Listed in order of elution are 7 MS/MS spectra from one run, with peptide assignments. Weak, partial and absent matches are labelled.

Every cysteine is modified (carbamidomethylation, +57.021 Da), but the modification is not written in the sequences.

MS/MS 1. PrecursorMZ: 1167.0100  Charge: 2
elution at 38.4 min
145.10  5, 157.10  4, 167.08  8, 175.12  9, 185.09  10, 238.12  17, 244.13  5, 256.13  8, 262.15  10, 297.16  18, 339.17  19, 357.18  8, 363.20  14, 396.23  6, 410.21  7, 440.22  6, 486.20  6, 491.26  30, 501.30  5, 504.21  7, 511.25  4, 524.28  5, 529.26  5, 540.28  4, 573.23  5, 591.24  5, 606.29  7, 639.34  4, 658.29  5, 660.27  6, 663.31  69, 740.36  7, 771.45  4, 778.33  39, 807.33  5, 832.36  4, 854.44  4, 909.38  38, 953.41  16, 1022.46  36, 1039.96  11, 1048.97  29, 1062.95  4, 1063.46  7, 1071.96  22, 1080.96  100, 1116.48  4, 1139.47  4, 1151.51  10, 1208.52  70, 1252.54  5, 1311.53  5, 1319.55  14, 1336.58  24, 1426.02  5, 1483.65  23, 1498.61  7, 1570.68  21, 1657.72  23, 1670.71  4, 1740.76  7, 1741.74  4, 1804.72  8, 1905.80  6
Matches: {"TAPSATM(ox)SSFQGELMDGDQTSR": "99%"}
Elemental formula: C93H149N27O39S2; Calculated monoisotopic mass: 2331.9947 Da; Order not shown by the fragments: P3-S4
Ions assigned:
145.10  5 [a2], 157.10  4 [internal PS-CO], 167.08  8 [internal PS-H2O], 175.12  9 [y1], 185.09  10 [internal PS], 238.12  17 [internal APS-H2O], 244.13  5 [unassigned], 256.13  8 [internal APS], 262.15  10 [y2], 297.16  18 [unassigned], 339.17  19 [b4-H2O], 357.18  8 [b4], 363.20  14 [y3], 396.23  6 [unassigned], 410.21  7 [b5-H2O], 440.22  6 [unassigned], 486.20  6 [unassigned], 491.26  30 [y4], 501.30  5 [unassigned], 504.21  7 [internal PSATM(ox)], 511.25  4 [b6-H2O], 524.28  5 [unassigned], 529.26  5 [b6], 540.28  4 [unassigned], 573.23  5 [unassigned], 591.24  5 [internal PSATM(ox)S], 606.29  7 [y5], 639.34  4 [unassigned], 658.29  5 [b7-H2O], 660.27  6 [unassigned], 663.31  69 [y6], 740.36  7 [unassigned], 771.45  4 [unassigned], 778.33  39 [y7], 807.33  5 [unassigned], 832.36  4 [b9-H2O], 854.44  4 [unassigned], 909.38  38 [y8], 953.41  16 [y17²⁺], 1022.46  36 [y9], 1039.96  11 [unassigned], 1048.97  29 [y20-CH4SO²⁺], 1062.95  4 [unassigned], 1063.46  7 [unassigned], 1071.96  22 [y20-H2O²⁺], 1080.96  100 [y20²⁺], 1116.48  4 [y21²⁺], 1139.47  4 [unassigned], 1151.51  10 [y10], 1208.52  70 [y11], 1252.54  5 [unassigned], 1311.53  5 [unassigned], 1319.55  14 [y12-NH3], 1336.58  24 [y12], 1426.02  5 [unassigned], 1483.65  23 [y13], 1498.61  7 [unassigned], 1570.68  21 [y14], 1657.72  23 [y15], 1670.71  4 [b16], 1740.76  7 [y16-CH4SO], 1741.74  4 [unassigned], 1804.72  8 [unassigned], 1905.80  6 [y17]

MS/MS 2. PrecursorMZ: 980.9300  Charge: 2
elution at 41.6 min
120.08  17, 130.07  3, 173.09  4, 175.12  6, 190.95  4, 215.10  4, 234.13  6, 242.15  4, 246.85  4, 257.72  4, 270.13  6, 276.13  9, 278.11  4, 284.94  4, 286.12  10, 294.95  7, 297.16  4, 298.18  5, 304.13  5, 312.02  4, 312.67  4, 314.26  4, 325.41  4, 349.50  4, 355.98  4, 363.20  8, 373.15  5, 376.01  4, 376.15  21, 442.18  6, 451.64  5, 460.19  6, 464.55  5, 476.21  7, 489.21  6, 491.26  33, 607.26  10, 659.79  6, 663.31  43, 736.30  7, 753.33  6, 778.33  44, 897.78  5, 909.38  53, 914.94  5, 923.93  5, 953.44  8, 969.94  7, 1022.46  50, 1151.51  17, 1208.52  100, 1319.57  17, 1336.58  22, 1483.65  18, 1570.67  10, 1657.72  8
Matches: {"ATMSSFQGELMDGDQTSR": "99%"}
Elemental formula: C78H125N23O32S2; Calculated monoisotopic mass: 1959.8302 Da; Order not shown by the fragments: A1-T2, G13-D14, T16-S17
Ions assigned:
120.08  17 [F immonium], 130.07  3 [unassigned], 173.09  4 [b2], 175.12  6 [y1], 190.95  4 [unassigned], 215.10  4 [unassigned], 234.13  6 [unassigned], 242.15  4 [unassigned], 246.85  4 [unassigned], 257.72  4 [unassigned], 270.13  6 [unassigned], 276.13  9 [a3], 278.11  4 [unassigned], 284.94  4 [unassigned], 286.12  10 [b3-H2O], 294.95  7 [unassigned], 297.16  4 [unassigned], 298.18  5 [unassigned], 304.13  5 [b3], 312.02  4 [unassigned], 312.67  4 [unassigned], 314.26  4 [unassigned], 325.41  4 [unassigned], 349.50  4 [unassigned], 355.98  4 [unassigned], 363.20  8 [y3], 373.15  5 [b4-H2O], 376.01  4 [unassigned], 376.15  21 [unassigned], 442.18  6 [unassigned], 451.64  5 [unassigned], 460.19  6 [b5-H2O], 464.55  5 [unassigned], 476.21  7 [unassigned], 489.21  6 [unassigned], 491.26  33 [y4], 607.26  10 [b6-H2O], 659.79  6 [y12-H2O²⁺], 663.31  43 [y6], 736.30  7 [b7-NH3], 753.33  6 [b7], 778.33  44 [y7], 897.78  5 [unassigned], 909.38  53 [y8], 914.94  5 [unassigned], 923.93  5 [unassigned], 953.44  8 [unassigned], 969.94  7 [unassigned], 1022.46  50 [y9], 1151.51  17 [y10], 1208.52  100 [y11], 1319.57  17 [y12-NH3], 1336.58  22 [y12], 1483.65  18 [y13], 1570.67  10 [y14], 1657.72  8 [y15]

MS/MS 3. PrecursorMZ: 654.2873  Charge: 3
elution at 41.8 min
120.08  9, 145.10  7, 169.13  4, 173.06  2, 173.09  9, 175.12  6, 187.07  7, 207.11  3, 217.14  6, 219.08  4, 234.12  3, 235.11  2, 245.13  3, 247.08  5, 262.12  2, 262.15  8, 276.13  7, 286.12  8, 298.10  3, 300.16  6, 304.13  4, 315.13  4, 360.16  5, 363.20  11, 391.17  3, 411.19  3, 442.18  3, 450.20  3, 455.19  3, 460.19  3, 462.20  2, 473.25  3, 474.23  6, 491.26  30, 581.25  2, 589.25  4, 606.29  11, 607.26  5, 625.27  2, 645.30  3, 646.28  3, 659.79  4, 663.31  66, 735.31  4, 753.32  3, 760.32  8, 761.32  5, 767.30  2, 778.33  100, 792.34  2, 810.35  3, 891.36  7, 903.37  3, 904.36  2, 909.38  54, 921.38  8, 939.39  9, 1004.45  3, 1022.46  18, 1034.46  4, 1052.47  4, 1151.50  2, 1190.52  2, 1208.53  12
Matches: {"ATMSSFQGELMDGDQTSR": "99%"}
Elemental formula: C78H125N23O32S2; Calculated monoisotopic mass: 1959.8302 Da; Order not shown by the fragments: A1-T2, S5-F6
Ions assigned:
120.08  9 [F immonium], 145.10  7 [a2], 169.13  4 [unassigned], 173.06  2 [internal DG], 173.09  9 [b2], 175.12  6 [y1], 187.07  7 [internal GE], 207.11  3 [internal SF-CO], 217.14  6 [internal LM-CO], 219.08  4 [internal MS], 234.12  3 [unassigned], 235.11  2 [internal SF], 245.13  3 [internal LM], 247.08  5 [internal MD], 262.12  2 [unassigned], 262.15  8 [y2], 276.13  7 [a3], 286.12  8 [b3-H2O], 298.10  3 [unassigned], 300.16  6 [internal GEL], 304.13  4 [b3], 315.13  4 [internal QGE], 360.16  5 [internal LMD], 363.20  11 [y3], 391.17  3 [b4], 411.19  3 [unassigned], 442.18  3 [unassigned], 450.20  3 [internal SSFQ], 455.19  3 [y8²⁺], 460.19  3 [b5-H2O], 462.20  2 [internal FQGE], 473.25  3 [y4-H2O], 474.23  6 [y4-NH3], 491.26  30 [y4], 581.25  2 [unassigned], 589.25  4 [unassigned], 606.29  11 [y5], 607.26  5 [b6-H2O], 625.27  2 [b6], 645.30  3 [y6-H2O], 646.28  3 [y6-NH3], 659.79  4 [y12-H2O²⁺], 663.31  66 [y6], 735.31  4 [b7-H2O], 753.32  3 [b7], 760.32  8 [y7-H2O], 761.32  5 [unassigned], 767.30  2 [unassigned], 778.33  100 [y7], 792.34  2 [b8-H2O], 810.35  3 [b8], 891.36  7 [y8-H2O], 903.37  3 [unassigned], 904.36  2 [unassigned], 909.38  54 [y8], 921.38  8 [b9-H2O], 939.39  9 [b9], 1004.45  3 [y9-H2O], 1022.46  18 [y9], 1034.46  4 [b10-H2O], 1052.47  4 [b10], 1151.50  2 [y10], 1190.52  2 [y11-H2O], 1208.53  12 [y11]

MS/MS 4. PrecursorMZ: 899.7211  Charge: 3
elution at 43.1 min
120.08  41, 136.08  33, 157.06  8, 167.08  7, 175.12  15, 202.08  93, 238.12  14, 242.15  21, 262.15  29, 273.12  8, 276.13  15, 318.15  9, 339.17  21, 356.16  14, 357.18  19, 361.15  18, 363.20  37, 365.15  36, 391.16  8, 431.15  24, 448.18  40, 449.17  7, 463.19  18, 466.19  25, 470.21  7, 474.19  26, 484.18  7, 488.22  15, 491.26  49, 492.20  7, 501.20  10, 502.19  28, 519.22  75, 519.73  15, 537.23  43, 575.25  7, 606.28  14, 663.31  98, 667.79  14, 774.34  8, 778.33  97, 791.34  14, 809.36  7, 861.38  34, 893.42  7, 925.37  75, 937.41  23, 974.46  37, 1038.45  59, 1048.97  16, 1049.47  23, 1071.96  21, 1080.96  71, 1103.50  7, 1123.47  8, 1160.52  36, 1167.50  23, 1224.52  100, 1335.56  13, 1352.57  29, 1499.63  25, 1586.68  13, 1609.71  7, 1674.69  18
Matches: {"SNYTAPSATMSSFQGELM(ox)DGDQTSR": "99%"}
Elemental formula: C109H169N31O45S2; Calculated monoisotopic mass: 2696.1330 Da; Order not shown by the fragments: S1-N2, P6-S11
Ions assigned:
120.08  41 [F immonium], 136.08  33 [Y immonium], 157.06  8 [unassigned], 167.08  7 [unassigned], 175.12  15 [y1], 202.08  93 [b2], 238.12  14 [unassigned], 242.15  21 [unassigned], 262.15  29 [y2], 273.12  8 [unassigned], 276.13  15 [internal FQ], 318.15  9 [unassigned], 339.17  21 [unassigned], 356.16  14 [unassigned], 357.18  19 [internal TAPS], 361.15  18 [unassigned], 363.20  37 [y3], 365.15  36 [b3], 391.16  8 [unassigned], 431.15  24 [unassigned], 448.18  40 [b4-H2O], 449.17  7 [b4-NH3], 463.19  18 [y8²⁺], 466.19  25 [b4], 470.21  7 [unassigned], 474.19  26 [unassigned], 484.18  7 [unassigned], 488.22  15 [unassigned], 491.26  49 [y4], 492.20  7 [unassigned], 501.20  10 [unassigned], 502.19  28 [unassigned], 519.22  75 [b5-H2O], 519.73  15 [y9²⁺], 537.23  43 [b5], 575.25  7 [y10-H2O²⁺], 606.28  14 [y5], 663.31  98 [y6], 667.79  14 [y12-H2O²⁺], 774.34  8 [b8-H2O], 778.33  97 [y7], 791.34  14 [unassigned], 809.36  7 [unassigned], 861.38  34 [y8-CH4SO], 893.42  7 [unassigned], 925.37  75 [y8], 937.41  23 [unassigned], 974.46  37 [y9-CH4SO], 1038.45  59 [y9], 1048.97  16 [y20-CH4SO²⁺], 1049.47  23 [y20-CH4SO²⁺ 13C], 1071.96  21 [y20-H2O²⁺], 1080.96  71 [y20²⁺], 1103.50  7 [y10-CH4SO], 1123.47  8 [unassigned], 1160.52  36 [y11-CH4SO], 1167.50  23 [y10], 1224.52  100 [y11], 1335.56  13 [y12-NH3], 1352.57  29 [y12], 1499.63  25 [y13], 1586.68  13 [y14], 1609.71  7 [y15-CH4SO], 1674.69  18 [unassigned]

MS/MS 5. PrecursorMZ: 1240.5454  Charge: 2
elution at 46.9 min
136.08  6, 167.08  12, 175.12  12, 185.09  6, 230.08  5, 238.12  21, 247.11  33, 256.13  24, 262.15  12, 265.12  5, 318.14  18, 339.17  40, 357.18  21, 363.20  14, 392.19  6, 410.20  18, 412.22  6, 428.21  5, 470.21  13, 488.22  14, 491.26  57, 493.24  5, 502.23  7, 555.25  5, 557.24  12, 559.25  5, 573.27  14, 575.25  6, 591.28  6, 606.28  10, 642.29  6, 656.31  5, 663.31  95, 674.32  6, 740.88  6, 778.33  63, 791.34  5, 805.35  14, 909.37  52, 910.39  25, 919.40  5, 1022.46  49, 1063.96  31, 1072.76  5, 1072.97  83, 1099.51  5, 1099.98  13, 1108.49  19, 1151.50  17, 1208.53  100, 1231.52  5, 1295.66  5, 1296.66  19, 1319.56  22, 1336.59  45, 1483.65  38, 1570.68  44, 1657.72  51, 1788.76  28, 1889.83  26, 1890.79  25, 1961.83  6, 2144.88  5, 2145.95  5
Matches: {"YTAPSATMSSFQGELMDGDQTSR": "99%"}
Elemental formula: C102H158N28O40S2; Calculated monoisotopic mass: 2479.0632 Da; Order not shown by the fragments: Y1-T2, P4-A6
Ions assigned:
136.08  6 [Y immonium], 167.08  12 [internal PS-H2O], 175.12  12 [y1], 185.09  6 [internal PS], 230.08  5 [unassigned], 238.12  21 [internal APS-H2O], 247.11  33 [b2-H2O], 256.13  24 [internal APS], 262.15  12 [y2], 265.12  5 [b2], 318.14  18 [b3-H2O], 339.17  40 [unassigned], 357.18  21 [internal TAPS], 363.20  14 [y3], 392.19  6 [unassigned], 410.20  18 [unassigned], 412.22  6 [unassigned], 428.21  5 [internal QGEL], 470.21  13 [unassigned], 488.22  14 [internal PSATM], 491.26  57 [y4], 493.24  5 [unassigned], 502.23  7 [b5-H2O], 555.25  5 [unassigned], 557.24  12 [unassigned], 559.25  5 [unassigned], 573.27  14 [b6-H2O], 575.25  6 [internal PSATMS], 591.28  6 [b6], 606.28  10 [y5], 642.29  6 [unassigned], 656.31  5 [unassigned], 663.31  95 [y6], 674.32  6 [b7-H2O], 740.88  6 [unassigned], 778.33  63 [y7], 791.34  5 [unassigned], 805.35  14 [b8-H2O], 909.37  52 [y8], 910.39  25 [b9], 919.40  5 [unassigned], 1022.46  49 [y9], 1063.96  31 [y20-H2O²⁺], 1072.76  5 [unassigned], 1072.97  83 [y20²⁺], 1099.51  5 [unassigned], 1099.98  13 [y21-NH3²⁺], 1108.49  19 [y21²⁺], 1151.50  17 [y10], 1208.53  100 [y11], 1231.52  5 [prec-H2O²⁺], 1295.66  5 [unassigned], 1296.66  19 [unassigned], 1319.56  22 [y12-NH3], 1336.59  45 [y12], 1483.65  38 [y13], 1570.68  44 [y14], 1657.72  51 [y15], 1788.76  28 [y16], 1889.83  26 [y17], 1890.79  25 [unassigned], 1961.83  6 [unassigned], 2144.88  5 [unassigned], 2145.95  5 [unassigned]

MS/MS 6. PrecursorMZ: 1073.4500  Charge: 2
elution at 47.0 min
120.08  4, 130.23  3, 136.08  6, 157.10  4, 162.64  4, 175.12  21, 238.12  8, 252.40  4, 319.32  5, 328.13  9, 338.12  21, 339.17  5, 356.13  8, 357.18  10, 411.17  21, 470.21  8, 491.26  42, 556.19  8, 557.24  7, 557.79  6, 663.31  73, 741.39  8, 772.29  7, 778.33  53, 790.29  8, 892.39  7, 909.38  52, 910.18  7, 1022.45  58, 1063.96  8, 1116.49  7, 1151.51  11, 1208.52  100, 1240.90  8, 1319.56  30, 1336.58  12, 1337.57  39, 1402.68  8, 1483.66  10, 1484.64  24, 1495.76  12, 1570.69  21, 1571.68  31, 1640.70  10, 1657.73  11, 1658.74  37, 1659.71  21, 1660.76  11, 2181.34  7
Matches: {"PSATMSSFQGELMDGDQTSR at M+1": "60%", "PSATMSSFQ(deam)GELMDGDQTSR": "25%"}
Ions assigned, taking the likeliest candidate:
120.08  4 [F immonium], 130.23  3 [unassigned], 136.08  6 [unassigned], 157.10  4 [a2], 162.64  4 [unassigned], 175.12  21 [y1], 238.12  8 [b3-H2O], 252.40  4 [unassigned], 319.32  5 [unassigned], 328.13  9 [unassigned], 338.12  21 [unassigned], 339.17  5 [b4-H2O], 356.13  8 [unassigned], 357.18  10 [b4], 411.17  21 [unassigned], 470.21  8 [b5-H2O], 491.26  42 [y4], 556.19  8 [unassigned], 557.24  7 [b6-H2O], 557.79  6 [unassigned], 663.31  73 [y6], 741.39  8 [unassigned], 772.29  7 [unassigned], 778.33  53 [y7], 790.29  8 [unassigned], 892.39  7 [unassigned], 909.38  52 [y8], 910.18  7 [unassigned], 1022.45  58 [y9], 1063.96  8 [prec-H2O²⁺], 1116.49  7 [unassigned], 1151.51  11 [y10], 1208.52  100 [y11], 1240.90  8 [unassigned], 1319.56  30 [y12-NH3], 1336.58  12 [y12], 1337.57  39 [unassigned], 1402.68  8 [unassigned], 1483.66  10 [y13], 1484.64  24 [unassigned], 1495.76  12 [unassigned], 1570.69  21 [y14], 1571.68  31 [y14 13C], 1640.70  10 [y15-NH3], 1657.73  11 [y15], 1658.74  37 [unassigned], 1659.71  21 [unassigned], 1660.76  11 [unassigned], 2181.34  7 [unassigned]

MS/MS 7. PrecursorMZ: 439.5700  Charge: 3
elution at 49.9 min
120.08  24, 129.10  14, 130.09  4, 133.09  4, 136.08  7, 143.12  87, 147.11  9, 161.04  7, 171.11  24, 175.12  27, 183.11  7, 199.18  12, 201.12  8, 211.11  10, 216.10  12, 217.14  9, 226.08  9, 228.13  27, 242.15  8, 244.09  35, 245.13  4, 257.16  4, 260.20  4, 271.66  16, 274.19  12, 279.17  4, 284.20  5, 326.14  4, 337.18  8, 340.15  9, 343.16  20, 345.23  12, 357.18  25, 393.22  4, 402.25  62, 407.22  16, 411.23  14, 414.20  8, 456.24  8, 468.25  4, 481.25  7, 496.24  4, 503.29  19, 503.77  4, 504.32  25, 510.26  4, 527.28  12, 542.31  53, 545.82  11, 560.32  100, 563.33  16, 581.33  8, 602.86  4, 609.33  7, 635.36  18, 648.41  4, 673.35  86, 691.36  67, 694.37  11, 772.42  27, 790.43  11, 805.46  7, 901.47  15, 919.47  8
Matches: {"GLLNEVMGTGAVR": "90%"}
Elemental formula: C55H97N17O18S; Calculated monoisotopic mass: 1315.6918 Da; Order not shown by the fragments: G1-L2
Ions assigned:
120.08  24 [unassigned], 129.10  14 [unassigned], 130.09  4 [unassigned], 133.09  4 [unassigned], 136.08  7 [unassigned], 143.12  87 [a2], 147.11  9 [unassigned], 161.04  7 [unassigned], 171.11  24 [b2], 175.12  27 [y1], 183.11  7 [unassigned], 199.18  12 [unassigned], 201.12  8 [unassigned], 211.11  10 [unassigned], 216.10  12 [internal GTG], 217.14  9 [unassigned], 226.08  9 [internal NE-H2O], 228.13  27 [internal LN], 242.15  8 [unassigned], 244.09  35 [internal NE], 245.13  4 [unassigned], 257.16  4 [y2-NH3], 260.20  4 [unassigned], 271.66  16 [y6-H2O²⁺], 274.19  12 [y2], 279.17  4 [unassigned], 284.20  5 [b3], 326.14  4 [unassigned], 337.18  8 [y7-H2O²⁺], 340.15  9 [unassigned], 343.16  20 [internal NEV], 345.23  12 [y3], 357.18  25 [internal LNE], 393.22  4 [unassigned], 402.25  62 [y4], 407.22  16 [unassigned], 411.23  14 [unassigned], 414.20  8 [unassigned], 456.24  8 [internal LNEV], 468.25  4 [unassigned], 481.25  7 [unassigned], 496.24  4 [unassigned], 503.29  19 [y5], 503.77  4 [unassigned], 504.32  25 [unassigned], 510.26  4 [b5-NH3], 527.28  12 [b5], 542.31  53 [y6-H2O], 545.82  11 [unassigned], 560.32  100 [y6], 563.33  16 [unassigned], 581.33  8 [unassigned], 602.86  4 [unassigned], 609.33  7 [b6-NH3], 635.36  18 [unassigned], 648.41  4 [unassigned], 673.35  86 [y7-H2O], 691.36  67 [y7], 694.37  11 [unassigned], 772.42  27 [y8-H2O], 790.43  11 [y8], 805.46  7 [unassigned], 901.47  15 [unassigned], 919.47  8 [y9]

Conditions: The sample was prepared from Homo sapiens. Fragmentation type: HCD.